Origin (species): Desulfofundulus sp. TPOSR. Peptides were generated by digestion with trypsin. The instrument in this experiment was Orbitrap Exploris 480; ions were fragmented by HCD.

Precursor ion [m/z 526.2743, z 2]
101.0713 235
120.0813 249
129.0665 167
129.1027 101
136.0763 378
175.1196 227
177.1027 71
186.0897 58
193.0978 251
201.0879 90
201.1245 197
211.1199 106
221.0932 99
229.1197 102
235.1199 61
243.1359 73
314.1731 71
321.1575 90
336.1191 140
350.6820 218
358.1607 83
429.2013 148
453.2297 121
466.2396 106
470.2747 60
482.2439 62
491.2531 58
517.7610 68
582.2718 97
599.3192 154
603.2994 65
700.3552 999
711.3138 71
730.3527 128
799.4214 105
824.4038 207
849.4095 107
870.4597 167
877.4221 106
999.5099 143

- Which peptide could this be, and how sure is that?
  ARLEEMFR
Chance of being right: 0.99
Alternative assignments: none

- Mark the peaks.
  immonium F at 120.0813 | y1 at 175.1196 | b2-NH3 at 211.1199 | y3 at 453.2297 | b4 at 470.2747 | y7-NH3++ at 482.2439 | precursor-NH3++ at 517.7610 | y4 at 582.2718 | b5 at 599.3192 | y5 at 711.3138 | b6 at 730.3527 | y6 at 824.4038 | b7 at 877.4221

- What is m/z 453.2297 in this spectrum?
  The ion at m/z 453.2297 is y3, corresponding to the last 3 residues (MFR), charge 1+.

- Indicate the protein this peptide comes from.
  Uncharacterized protein (SAMN02745219_01418, A0A1M6FAE5, Desulfofundulus thermosubterraneus), residues 310 to 317.